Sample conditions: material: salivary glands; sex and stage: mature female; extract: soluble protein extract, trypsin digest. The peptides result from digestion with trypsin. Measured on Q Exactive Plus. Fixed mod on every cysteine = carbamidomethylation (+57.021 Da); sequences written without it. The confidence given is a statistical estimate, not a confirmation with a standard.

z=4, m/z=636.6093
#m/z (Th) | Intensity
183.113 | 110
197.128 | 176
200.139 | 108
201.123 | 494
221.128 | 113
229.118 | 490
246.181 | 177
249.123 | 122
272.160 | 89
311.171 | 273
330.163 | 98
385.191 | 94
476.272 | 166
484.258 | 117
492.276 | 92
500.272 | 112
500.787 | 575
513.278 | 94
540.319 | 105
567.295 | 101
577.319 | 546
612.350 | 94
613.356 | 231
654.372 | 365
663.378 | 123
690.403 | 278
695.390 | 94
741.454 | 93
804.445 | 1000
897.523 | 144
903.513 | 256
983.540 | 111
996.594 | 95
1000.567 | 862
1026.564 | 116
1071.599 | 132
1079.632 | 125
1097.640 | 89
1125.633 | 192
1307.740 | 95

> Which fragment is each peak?
246.181: y2
476.272: y4
577.319: y5
690.403: y6
804.445: y7
903.513: y8
1000.567: y9
500.787: y9++
1071.599: y10
229.118: b2
330.163: b3
500.272: b5
613.356: b6
741.454: b7
1026.564: b10
1125.633: b11
663.378: b13++
983.540: y9-NH3
492.276: y9-NH3++
1307.740: b13-H2O
654.372: b13-H2O++
201.123: a2
1097.640: a11
197.128: int PV
221.128: int TF-CO
249.123: int TF
272.160: int TGL
311.171: int PVN
385.191: int PGMV
484.258: int PGMVV

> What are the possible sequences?
#1 VETGLLKPGMVVTFAPVNLTTEVK [99%]

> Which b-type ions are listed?
b2, b3, b5, b6, b7, b10, b11 and b13.

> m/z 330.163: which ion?
That peak, m/z 330.163, is b3: the first 3 residues (VET), charge 1+.

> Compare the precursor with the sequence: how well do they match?
Since the calculated m/z is 636.6093, the error works out to 0.0 ppm.

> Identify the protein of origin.
Elongation factor 1-alpha (NEZAVI_LOCUS14427, A0A9P0HRN9), residues 267 to 290.